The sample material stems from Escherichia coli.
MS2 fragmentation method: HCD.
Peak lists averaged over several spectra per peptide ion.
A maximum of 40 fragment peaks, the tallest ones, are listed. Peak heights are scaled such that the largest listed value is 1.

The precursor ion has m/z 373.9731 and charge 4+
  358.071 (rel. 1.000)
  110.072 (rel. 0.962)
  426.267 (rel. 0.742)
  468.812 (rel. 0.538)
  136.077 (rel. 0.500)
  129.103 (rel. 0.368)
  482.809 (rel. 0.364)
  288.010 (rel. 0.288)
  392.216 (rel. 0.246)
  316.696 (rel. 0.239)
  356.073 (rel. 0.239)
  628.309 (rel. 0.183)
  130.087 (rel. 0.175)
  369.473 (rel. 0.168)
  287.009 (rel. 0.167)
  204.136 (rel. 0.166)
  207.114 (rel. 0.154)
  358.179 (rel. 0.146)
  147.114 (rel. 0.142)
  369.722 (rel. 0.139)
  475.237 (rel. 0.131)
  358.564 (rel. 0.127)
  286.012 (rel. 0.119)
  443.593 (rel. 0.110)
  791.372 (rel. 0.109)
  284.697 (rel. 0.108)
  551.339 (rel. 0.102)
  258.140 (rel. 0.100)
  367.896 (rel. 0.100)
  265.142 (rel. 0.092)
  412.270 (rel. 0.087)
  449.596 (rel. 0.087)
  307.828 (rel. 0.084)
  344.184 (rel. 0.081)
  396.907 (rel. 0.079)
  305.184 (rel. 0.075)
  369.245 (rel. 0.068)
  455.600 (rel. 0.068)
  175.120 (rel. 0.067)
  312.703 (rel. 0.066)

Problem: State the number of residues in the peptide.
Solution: Length: 13 residues.

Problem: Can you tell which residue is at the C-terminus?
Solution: K = lysine.

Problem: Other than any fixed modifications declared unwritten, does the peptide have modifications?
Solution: No reportable modification.

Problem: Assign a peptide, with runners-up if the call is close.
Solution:
* RRIPTINIHSTGK (confidence 0.99)

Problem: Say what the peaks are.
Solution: 110.072 -> imm H, 426.267 -> b(7)^2, 129.103 -> y(1)-18, 482.809 -> b(8)^2, 392.216 -> y(4), 130.087 -> y(1)-17, 369.473 -> p-18^4, 204.136 -> y(2), 147.114 -> y(1), 369.722 -> p-17^4, 551.339 -> b(9)^2, 367.896 -> b(9)^3, 265.142 -> y(5)^2, 449.596 -> b(12)^3, 396.907 -> b(10)^3, 305.184 -> y(3), 369.245 -> b(6)^2, 175.120 -> b(4)^3, 312.703 -> b(5)^2

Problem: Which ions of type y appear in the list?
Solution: y1, y2, y3, y4 and y5.